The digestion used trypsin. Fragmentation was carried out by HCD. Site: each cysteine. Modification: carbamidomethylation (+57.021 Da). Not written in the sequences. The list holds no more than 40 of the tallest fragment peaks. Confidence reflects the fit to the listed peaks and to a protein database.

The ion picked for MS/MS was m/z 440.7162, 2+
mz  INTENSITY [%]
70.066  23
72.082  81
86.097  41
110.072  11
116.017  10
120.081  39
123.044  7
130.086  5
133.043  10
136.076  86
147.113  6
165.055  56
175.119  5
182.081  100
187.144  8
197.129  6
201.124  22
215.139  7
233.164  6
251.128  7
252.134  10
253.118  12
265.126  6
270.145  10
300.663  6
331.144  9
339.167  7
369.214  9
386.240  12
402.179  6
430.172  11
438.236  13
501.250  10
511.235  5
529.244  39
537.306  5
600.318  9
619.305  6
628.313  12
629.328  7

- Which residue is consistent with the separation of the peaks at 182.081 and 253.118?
  Peak-to-peak difference 71.037; matches alanine (A), residue mass 71.037.

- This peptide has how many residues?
  The peptide has 8 residues.

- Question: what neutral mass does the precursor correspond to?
  Neutral mass: 879.418 Da; formula: (m/z − 1.00728) × 2.

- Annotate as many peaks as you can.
  70.066: immonium P, 72.082: immonium V, 133.043: immonium C(cam), 136.076: immonium Y, 182.081: y1, 197.129: b2, 252.134: int(PTA-H2O), 253.118: y2, 270.145: int(PTA), 331.144: int(ACV), 369.214: b4, 402.179: int(ACVA), 501.250: a5, 511.235: b5-H2O, 529.244: b5, 600.318: a6, 628.313: b6

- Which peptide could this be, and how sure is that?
  VPTACVAY (confidence 0.99)